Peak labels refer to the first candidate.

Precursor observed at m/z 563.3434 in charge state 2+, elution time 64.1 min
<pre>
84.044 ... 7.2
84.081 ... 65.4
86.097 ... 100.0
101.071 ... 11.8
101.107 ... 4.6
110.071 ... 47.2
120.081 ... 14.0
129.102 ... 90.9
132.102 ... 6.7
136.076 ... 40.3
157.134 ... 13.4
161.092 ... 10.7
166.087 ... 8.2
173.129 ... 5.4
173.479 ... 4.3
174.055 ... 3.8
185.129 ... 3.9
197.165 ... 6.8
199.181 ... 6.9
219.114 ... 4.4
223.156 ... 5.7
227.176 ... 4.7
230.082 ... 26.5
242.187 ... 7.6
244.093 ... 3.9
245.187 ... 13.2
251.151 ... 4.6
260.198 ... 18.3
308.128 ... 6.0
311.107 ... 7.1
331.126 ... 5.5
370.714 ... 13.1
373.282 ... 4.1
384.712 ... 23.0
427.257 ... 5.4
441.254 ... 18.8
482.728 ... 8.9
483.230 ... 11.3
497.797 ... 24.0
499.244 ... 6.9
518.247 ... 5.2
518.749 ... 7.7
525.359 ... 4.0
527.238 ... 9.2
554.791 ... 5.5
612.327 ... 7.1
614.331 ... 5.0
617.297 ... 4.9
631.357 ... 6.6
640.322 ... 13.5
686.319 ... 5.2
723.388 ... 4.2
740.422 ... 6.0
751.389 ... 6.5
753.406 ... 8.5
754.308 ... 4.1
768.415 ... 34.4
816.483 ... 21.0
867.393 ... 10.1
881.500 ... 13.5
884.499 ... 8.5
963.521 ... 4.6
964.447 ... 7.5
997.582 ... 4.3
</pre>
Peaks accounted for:
mz,ion
132.102,y1
245.187,y2
884.499,y7
997.582,y8
242.187,b2
631.357,b5
768.415,b6
384.712,b6(2+)
881.500,b7
441.254,b7(2+)
497.797,b8(2+)
227.176,y2-H2O
614.331,b5-NH3
751.389,b6-NH3
101.107,a1
740.422,a6
527.238,internal-FNQH
84.044,imm(Q-NH3)
84.081,imm(K-NH3)
86.097,imm(L/I)
101.071,imm(Q)
110.071,imm(H)
120.081,imm(F)
Match: KIFNQHILL, probability 99%
Chemical formula: C54H88N14O12; Mass error: +1.4 ppm; Explained intensity: 50%; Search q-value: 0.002; Taxon: Homo sapiens; Measured neutral mass: 1124.672 Da; Stretches of unproven order: F3-Q5

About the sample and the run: Sample source (organism): Homo sapiens. The sample: run type: fraction series; strain: SK-N-MC expressing HLA-A*02:01; material: cells; health: Ewing sarcoma; treatment: interferon gamma; dose: 100 IU/mL; time: 24 h; extract: HLA class I peptides (bb7.2 immunoprecipitation); fraction: 5. No protease digestion was performed before the peptides were measured. MS/MS on Orbitrap Fusion, fragmentation by HCD.